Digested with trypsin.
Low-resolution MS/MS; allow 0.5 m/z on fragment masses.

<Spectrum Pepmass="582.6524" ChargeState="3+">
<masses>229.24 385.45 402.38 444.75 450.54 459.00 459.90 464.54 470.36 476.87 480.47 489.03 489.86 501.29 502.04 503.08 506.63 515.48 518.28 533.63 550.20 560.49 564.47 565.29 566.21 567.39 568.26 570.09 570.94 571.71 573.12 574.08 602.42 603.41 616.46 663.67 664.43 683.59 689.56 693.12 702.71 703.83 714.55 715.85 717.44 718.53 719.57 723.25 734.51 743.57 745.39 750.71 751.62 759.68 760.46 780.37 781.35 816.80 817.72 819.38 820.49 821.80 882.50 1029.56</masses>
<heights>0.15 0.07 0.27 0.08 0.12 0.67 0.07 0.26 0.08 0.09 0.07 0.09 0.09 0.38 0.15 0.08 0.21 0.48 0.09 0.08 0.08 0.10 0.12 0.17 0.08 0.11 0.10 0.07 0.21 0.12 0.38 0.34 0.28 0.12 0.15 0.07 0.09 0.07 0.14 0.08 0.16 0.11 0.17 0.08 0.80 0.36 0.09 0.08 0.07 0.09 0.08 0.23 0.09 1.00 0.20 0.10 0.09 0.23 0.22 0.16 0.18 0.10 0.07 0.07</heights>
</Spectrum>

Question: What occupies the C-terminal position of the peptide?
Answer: Arginine [R].

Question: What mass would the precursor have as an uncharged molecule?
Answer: The m/z less the proton mass (1.00728), all multiplied by 3, is 1744.935 Da.

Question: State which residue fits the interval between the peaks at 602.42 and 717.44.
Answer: The interval measures 115.02 and matches aspartate (D), residue mass 115.03.

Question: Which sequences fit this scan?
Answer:
#1 IDLGKEYPIDSINIR (confidence 0.99)

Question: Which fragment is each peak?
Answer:
* 229.24 = b2
* 402.38 = y3
* 459.00 = b8^2
* 464.54 = y8^2
* 515.48 = y4 or b9^2
* 573.12 = b10^2
* 602.42 = y5
* 603.41 = y5 iso1
* 616.46 = b11^2
* 717.44 = y6
* 718.53 = y6 iso1
* 759.68 = y13^2
* 819.38 = b7
* 1029.56 = b9

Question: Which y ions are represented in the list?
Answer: y3, y5, y6, y8 and y13.

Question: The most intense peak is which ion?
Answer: m/z 759.68 is due to y13^2, that is, the last 13 residues (LGKEYPIDSINIR), charge 2+.